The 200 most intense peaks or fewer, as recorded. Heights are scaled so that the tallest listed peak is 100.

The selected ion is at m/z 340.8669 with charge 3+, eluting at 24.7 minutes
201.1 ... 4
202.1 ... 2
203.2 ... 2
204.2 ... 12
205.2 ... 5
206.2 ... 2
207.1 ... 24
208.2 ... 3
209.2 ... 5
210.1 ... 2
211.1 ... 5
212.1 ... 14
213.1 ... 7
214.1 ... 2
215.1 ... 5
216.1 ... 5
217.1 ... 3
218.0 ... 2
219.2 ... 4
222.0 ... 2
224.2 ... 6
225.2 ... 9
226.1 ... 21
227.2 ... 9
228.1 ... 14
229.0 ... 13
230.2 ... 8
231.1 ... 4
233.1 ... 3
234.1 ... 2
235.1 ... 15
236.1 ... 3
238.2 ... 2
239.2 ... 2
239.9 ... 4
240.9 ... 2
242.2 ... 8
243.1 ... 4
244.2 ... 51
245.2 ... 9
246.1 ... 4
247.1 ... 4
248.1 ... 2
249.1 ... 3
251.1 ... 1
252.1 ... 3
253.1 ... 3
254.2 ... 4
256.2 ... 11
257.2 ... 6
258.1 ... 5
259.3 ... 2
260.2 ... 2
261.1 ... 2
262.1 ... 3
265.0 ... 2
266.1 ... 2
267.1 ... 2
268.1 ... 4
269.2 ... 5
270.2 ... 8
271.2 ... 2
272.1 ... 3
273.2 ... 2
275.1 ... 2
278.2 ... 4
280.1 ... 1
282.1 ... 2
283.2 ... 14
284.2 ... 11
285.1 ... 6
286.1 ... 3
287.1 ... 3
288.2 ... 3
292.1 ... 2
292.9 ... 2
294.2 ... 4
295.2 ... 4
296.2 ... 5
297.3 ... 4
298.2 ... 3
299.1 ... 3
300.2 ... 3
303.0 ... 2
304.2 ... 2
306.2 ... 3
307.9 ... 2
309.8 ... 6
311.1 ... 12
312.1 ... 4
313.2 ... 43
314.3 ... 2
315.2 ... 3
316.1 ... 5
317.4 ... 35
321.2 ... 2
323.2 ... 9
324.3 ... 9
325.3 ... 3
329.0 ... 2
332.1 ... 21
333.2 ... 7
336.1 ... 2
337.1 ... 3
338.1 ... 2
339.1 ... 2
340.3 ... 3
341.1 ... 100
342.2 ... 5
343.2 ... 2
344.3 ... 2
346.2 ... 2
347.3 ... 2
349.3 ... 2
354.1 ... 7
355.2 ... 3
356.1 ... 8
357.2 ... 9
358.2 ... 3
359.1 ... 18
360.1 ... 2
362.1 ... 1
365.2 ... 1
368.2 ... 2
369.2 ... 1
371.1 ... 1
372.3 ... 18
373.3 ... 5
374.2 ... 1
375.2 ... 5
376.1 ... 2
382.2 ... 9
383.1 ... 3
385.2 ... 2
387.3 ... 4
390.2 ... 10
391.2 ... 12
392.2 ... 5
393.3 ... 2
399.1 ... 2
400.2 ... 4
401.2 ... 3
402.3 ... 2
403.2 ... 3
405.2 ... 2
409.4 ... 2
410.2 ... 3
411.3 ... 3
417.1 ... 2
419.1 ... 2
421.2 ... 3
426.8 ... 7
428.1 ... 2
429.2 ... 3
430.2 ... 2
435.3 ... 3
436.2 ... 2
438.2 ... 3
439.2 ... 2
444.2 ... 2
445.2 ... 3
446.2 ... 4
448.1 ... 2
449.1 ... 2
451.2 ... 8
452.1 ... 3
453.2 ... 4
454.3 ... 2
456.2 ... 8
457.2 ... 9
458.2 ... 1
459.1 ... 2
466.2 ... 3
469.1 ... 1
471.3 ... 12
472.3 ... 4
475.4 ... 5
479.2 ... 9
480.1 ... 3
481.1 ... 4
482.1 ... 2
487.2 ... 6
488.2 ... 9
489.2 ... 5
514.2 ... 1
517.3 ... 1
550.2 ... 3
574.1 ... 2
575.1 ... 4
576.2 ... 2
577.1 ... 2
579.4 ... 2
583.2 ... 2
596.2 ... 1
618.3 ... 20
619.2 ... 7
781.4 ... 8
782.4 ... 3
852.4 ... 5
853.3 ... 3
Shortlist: {"APAYFVKPK": "99%"}
Molecular formula: C51H77N11O11
Calculated mass: 1019.5804 Da
Mass error: -1.5 ppm
Share of listed intensity explained: 23%
Cleavages seen: 7 of 8
Protein match: Putative hydrolase YtaP (ytaP, O34973)
Measured neutral mass: 1019.579 Da
Annotated peaks: [(207.1, "y_5+++"), (212.1, "a_3"), (226.1, "y_2-H2O"), (244.2, "y_2"), (309.8, "y_5++"), (317.4, "y_8+++"), (372.3, "y_3"), (373.3, "y_3 isotope"), (391.2, "y_6++"), (403.2, "b_4"), (426.8, "y_7++"), (471.3, "y_4"), (472.3, "y_4 isotope"), (475.4, "y_8++"), (618.3, "y_5"), (619.2, "y_5 isotope"), (781.4, "y_6"), (782.4, "y_6 isotope"), (852.4, "y_7"), (853.3, "y_7 isotope")]

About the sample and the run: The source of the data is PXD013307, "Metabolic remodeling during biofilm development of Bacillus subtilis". Organism(s): Bacillus subtilis subsp. subtilis NCIB 3610 = ATCC 6051 = DSM 10. Experimental condition: strain: NCIB 3610; material: pellicle biofilm cells; time: 32 h. The enzyme used for digestion was trypsin. The fragmentation method was HCD. Expect fragment mass errors of up to 0.5 m/z.